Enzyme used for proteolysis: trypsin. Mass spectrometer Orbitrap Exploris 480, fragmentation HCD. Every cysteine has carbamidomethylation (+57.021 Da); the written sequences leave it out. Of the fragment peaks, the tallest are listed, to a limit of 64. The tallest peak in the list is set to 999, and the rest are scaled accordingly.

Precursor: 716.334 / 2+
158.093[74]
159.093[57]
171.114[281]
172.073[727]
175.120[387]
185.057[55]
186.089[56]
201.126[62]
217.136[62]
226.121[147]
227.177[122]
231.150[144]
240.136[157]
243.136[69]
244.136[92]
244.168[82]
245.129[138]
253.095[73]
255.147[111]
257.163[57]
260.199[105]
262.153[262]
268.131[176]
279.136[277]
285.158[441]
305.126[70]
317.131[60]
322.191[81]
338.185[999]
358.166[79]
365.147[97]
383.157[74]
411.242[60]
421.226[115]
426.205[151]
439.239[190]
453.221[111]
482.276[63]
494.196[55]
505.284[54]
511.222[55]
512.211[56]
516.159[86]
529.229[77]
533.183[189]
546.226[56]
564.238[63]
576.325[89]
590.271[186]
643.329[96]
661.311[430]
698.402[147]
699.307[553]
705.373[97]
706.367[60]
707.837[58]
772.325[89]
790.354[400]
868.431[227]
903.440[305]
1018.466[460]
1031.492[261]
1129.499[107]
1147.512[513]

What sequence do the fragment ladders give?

Precursor at m/z 716.334 and 2+, hence neutral mass 1430.653 Da.

y-ion ladder, read starting at the C-terminus, from H2O plus a proton (19.018):
y1 175.120: +156.102 = R
y2 338.185: +163.065 = Y
y4 590.271: +252.086 = possibly D + H
y5 661.311: +71.040 = A
y6 790.354: +129.043 = E
y7 903.440: +113.086 = L/I
y8 1018.466: +115.026 = D
y9 1147.512: +129.046 = E
MH+ - last y ion: 284.15 = possibly Q + R

b series, read from the N-terminus, beginning at a proton (1.007):
b2 172.073: +171.066 = possibly G + N
b3 285.158: +113.085 = L/I
b5 529.229: +244.071 = possibly D + E, or M(+15.99) + P

From these steps alone: {171.066}LEDLEA{252.086}YR. Leu and Ile weigh the same, so both are written L.

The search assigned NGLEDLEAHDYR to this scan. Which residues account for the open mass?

171.066 Da is NG, whose residues add up to 171.064.
252.086 Da is HD, whose residues add up to 252.086.
The whole peptide comes to 1430.643 Da, against 1430.653 measured.

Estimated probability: 0.99
Peak identities:
  158.093 y_1-NH3
  171.114 int. GL
  172.073 b_2
  175.120 y_1
  243.136 int. LE
  253.095 int. HD
  257.163 a_3
  268.131 b_3-NH3
  285.158 b_3
  338.185 y_2
  358.166 int. LED
  511.222 b_5-H2O
  529.229 b_5
  590.271 y_4
  661.311 y_5
  790.354 y_6
  903.440 y_7
  1018.466 y_8
  1129.499 y_9-H2O
  1147.512 y_9